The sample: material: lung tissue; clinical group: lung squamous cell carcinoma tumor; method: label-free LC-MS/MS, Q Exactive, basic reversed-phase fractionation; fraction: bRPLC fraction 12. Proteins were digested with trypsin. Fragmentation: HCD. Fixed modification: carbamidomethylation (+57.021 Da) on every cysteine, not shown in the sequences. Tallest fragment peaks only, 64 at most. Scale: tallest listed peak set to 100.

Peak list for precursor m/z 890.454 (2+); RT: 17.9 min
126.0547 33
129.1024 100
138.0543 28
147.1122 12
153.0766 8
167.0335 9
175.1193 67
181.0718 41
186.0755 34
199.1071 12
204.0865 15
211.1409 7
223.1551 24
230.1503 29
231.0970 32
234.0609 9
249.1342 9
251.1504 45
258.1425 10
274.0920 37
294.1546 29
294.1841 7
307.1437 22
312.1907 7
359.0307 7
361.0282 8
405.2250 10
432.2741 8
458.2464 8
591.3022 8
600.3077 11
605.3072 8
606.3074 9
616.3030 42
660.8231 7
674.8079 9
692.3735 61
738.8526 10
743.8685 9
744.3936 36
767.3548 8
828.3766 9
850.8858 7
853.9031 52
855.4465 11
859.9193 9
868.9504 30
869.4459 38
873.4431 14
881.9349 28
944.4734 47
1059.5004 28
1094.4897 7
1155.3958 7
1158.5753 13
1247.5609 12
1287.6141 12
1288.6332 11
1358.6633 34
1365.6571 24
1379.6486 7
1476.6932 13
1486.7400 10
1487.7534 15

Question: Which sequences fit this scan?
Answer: [Carbamyl]-HLKAEVDAEKPGATDR - 99%

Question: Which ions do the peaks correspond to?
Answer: 175.1193 is y1; 616.3030 is y6; 744.3936 is y7; 873.4431 is y8; 944.4734 is y9; 1059.5004 is y10; 1158.5753 is y11; 1287.6141 is y12; 1358.6633 is y13; 1486.7400 is y14; 743.8685 is y14++; 181.0718 is b1; 294.1546 is b2; 855.4465 is y8-H2O; 405.2250 is b3-NH3; 605.3072 is b5-NH3; 153.0766 is a1; 881.9349 is precursor-NH3++; 1487.7534 is y14 isotope

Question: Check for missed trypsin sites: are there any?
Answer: Cleavage did not occur after K3; the total is 1.

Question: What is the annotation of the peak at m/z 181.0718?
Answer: m/z 181.0718, ion b1, the first residue (H), charge 1+.

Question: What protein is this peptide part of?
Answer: Rho guanine nucleotide exchange factor 1 (ARHGEF1, Q92888), residues 286 to 301.